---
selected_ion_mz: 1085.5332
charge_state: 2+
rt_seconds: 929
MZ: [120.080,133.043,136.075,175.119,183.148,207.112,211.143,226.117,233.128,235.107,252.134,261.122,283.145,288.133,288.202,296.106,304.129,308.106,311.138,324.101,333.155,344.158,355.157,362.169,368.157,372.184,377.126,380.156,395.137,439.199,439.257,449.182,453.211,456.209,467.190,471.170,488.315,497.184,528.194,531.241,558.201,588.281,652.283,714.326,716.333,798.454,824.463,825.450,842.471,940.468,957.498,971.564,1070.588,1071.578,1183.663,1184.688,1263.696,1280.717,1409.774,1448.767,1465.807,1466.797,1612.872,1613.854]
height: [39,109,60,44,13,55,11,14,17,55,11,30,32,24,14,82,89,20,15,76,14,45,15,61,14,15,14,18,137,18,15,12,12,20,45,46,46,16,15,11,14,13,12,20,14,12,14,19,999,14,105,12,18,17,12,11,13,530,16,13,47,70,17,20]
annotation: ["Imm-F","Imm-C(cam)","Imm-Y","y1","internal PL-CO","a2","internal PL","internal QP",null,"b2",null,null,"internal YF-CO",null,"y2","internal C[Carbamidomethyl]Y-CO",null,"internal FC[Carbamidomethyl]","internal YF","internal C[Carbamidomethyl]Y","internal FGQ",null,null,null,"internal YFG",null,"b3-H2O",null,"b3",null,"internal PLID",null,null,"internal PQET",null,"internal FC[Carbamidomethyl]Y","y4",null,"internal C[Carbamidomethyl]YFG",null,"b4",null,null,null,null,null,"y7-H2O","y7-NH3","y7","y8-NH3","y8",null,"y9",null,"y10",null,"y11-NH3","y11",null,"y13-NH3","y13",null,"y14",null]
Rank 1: SFC[Carbamidomethyl]YFGQPLIDPQETVLR (99%)
PTMs: carbamidomethylation on C3
Elemental formula: C99H148N24O29S
Monoisotopic mass: 2169.0565 Da
Explained intensity: 81%
Cleavages seen: 12 of 17
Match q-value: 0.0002
Precursor neutral mass: 2169.052 Da

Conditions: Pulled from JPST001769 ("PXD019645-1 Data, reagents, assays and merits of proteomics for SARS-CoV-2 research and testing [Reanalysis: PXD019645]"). The digestion used trypsin. Acquired on Orbitrap Fusion Lumos.